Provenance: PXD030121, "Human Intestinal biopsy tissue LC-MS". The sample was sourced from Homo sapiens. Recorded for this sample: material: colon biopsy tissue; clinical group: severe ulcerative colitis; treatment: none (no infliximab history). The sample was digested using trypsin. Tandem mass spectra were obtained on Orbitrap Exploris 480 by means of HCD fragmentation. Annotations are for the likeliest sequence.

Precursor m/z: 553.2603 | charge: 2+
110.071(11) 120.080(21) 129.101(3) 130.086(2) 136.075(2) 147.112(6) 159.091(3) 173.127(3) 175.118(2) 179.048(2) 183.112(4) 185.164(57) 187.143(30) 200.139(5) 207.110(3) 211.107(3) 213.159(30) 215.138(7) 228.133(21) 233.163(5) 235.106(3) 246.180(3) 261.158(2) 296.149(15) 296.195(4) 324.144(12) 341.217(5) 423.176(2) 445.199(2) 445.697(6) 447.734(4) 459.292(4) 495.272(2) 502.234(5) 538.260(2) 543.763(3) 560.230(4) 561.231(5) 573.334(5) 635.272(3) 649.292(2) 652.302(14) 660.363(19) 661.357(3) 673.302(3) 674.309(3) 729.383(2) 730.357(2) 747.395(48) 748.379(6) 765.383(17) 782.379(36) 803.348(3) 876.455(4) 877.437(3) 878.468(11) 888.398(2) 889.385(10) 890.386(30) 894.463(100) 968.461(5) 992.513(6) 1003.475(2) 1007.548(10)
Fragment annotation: -
What it could be: unidentified